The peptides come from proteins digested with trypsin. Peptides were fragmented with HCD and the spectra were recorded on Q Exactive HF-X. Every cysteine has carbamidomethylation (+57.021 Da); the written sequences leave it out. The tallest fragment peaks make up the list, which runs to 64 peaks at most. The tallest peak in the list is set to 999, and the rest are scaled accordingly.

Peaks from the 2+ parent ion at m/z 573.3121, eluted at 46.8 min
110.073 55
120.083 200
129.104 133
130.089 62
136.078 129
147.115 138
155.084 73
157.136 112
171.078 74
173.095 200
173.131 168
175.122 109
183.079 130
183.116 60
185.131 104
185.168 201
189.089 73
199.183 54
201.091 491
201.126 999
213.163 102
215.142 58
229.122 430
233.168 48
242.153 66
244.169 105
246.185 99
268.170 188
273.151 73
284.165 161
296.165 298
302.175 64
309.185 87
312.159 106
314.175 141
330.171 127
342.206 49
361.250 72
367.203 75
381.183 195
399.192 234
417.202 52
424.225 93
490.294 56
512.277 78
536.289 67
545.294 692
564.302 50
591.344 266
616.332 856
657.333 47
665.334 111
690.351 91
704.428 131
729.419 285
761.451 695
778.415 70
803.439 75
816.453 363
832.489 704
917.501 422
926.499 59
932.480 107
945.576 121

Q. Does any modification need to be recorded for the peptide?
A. No modifications to list.

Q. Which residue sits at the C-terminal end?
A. Arginine, R.

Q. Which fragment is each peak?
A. 175.122 [y(1)] | 545.294 [y(5)] | 273.151 [y(5)(2+)] | 616.332 [y(6)] | 729.419 [y(7)] | 816.453 [y(8)] | 917.501 [y(9)] | 229.122 [b(2)] | 330.171 [b(3)] | 417.202 [b(4)] | 312.159 [b(3)-18] | 399.192 [b(4)-18] | 512.277 [b(5)-18] | 201.126 [a(2)] | 302.175 [a(3)] | 564.302 [precursor-18(2+)] | 157.136 [int. IA-28] | 171.078 [int. TS-18] | 185.131 [int. IA] | 189.089 [int. TS] | 215.142 [int. IT]

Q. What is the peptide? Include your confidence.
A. DITSIAPAMAR, probability 99%
Likely interfering peptide: EAIAGLTETLK, 2+, precursor 573.33. Ions: 147.115 [y(1)] | 201.091 [b(2)] | 314.175 [b(3)] | 361.250 [y(3)] | 490.294 [y(4)] | 591.344 [y(5)] | 704.428 [y(6)] | 761.451 [y(7)] | 832.489 [y(8)] | 945.576 [y(9)]